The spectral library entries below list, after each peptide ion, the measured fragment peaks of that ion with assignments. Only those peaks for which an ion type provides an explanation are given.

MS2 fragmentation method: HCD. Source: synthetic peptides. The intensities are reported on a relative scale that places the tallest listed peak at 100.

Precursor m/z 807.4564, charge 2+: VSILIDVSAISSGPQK
147.112 [2] <y1>
187.107 [7] <b2>
199.180 [7] <int IL-CO>
201.123 [3] <int SI>
227.174 [9] <int IL>
282.180 [51] <b3-H2O>
296.196 [2] <int SIL-H2O>
300.190 [27] <b3>
314.206 [12] <int SIL>
342.201 [5] <int LID>
372.223 [9] <y3>
385.280 [15] <a4>
395.264 [11] <b4-H2O>
413.274 [41] <b4>
427.291 [10] <int SILI>
429.244 [16] <y4>
441.269 [4] <int LIDV>
455.285 [3] <int ILID>
498.363 [5] <a5>
508.347 [7] <b5-H2O>
516.276 [15] <y5>
526.358 [9] <b5>
603.308 [34] <y6>
623.374 [8] <b6-H2O>
641.386 [11] <b6>
657.860 [1] <y13^2+>
714.406 [3] <y14^2+>
716.391 [21] <y7>
722.442 [4] <b7-H2O>
740.453 [4] <b7>
787.428 [24] <y8>
809.475 [2] <b8-H2O>
856.447 [2] <y9-H2O>
874.460 [69] <y9>
880.511 [4] <b9-H2O>
898.517 [3] <b9>
973.528 [25] <y10>
1011.600 [2] <b10>
1070.539 [3] <y11-H2O>
1088.554 [100] <y11>
1183.629 [2] <y12-H2O>
1201.638 [63] <y12>
1314.722 [24] <y13>
1427.803 [3] <y14>
Match probability: 99%

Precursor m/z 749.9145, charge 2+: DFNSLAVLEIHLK
110.070 [6] <imm. H>
120.080 [8] <imm. F>
130.086 [4] <y1-NH3>
147.112 [5] <y1>
174.087 [3] <int NS-CO>
184.070 [4] <int NS-H2O>
202.081 [11] <int NS>
235.106 [59] <a2>
251.150 [16] <int IH>
260.196 [8] <y2>
262.117 [10] <int FN>
263.101 [36] <b2>
297.154 [4] <int NSL-H2O>
315.165 [6] <int NSL>
349.150 [3] <a3>
359.133 [6] <b3-H2O>
364.232 [3] <int IHL>
377.144 [19] <b3>
380.190 [5] <int EIH>
386.203 [4] <int NSLA>
397.254 [38] <y3>
413.235 [5] <int AVLE>
446.165 [37] <b4-H2O>
464.176 [23] <b4>
493.276 [8] <int LEIH>
510.338 [22] <y4>
549.265 [4] <a5>
559.251 [9] <b5-H2O>
577.259 [4] <b5>
630.288 [4] <b6-H2O>
631.274 [6] <b6-NH3>
639.379 [20] <y5>
648.293 [7] <b6>
752.463 [49] <y6>
851.533 [54] <y7>
922.569 [100] <y8>
1035.657 [28] <y9>
1122.683 [20] <y10>
1236.724 [12] <y11>
Match probability: 99%